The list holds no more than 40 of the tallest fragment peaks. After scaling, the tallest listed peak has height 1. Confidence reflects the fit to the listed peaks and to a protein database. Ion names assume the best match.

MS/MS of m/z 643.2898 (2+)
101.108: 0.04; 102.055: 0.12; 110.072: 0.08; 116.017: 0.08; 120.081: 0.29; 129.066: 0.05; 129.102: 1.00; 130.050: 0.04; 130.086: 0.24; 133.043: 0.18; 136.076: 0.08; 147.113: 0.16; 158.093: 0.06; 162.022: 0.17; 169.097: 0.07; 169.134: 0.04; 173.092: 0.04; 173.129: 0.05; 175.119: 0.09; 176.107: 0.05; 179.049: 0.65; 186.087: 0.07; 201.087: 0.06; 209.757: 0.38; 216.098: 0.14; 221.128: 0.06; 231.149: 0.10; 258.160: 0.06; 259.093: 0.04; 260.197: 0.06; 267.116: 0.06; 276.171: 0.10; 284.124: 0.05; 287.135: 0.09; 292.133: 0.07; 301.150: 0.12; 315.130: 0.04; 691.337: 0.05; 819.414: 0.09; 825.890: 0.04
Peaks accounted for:
y(1)	179.049
y(2)	292.133
b(2)	276.171
b(6)	691.337
b(2)-H2O	258.160
a(1)	101.108
TNA internal	287.135
NAE internal	315.130
immonium E	102.055
immonium F	120.081
immonium C(cam)	133.043
Leading candidate: KFTNAEESSIC[+57.0215] (0.80)
Measured neutral mass: 1284.565 Da

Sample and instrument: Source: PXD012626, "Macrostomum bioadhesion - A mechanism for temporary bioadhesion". Species of origin: Macrostomum lignano. Sample conditions: strain: DV1. The digest was prepared with trypsin. Fragmentation: HCD; instrument: Q Exactive.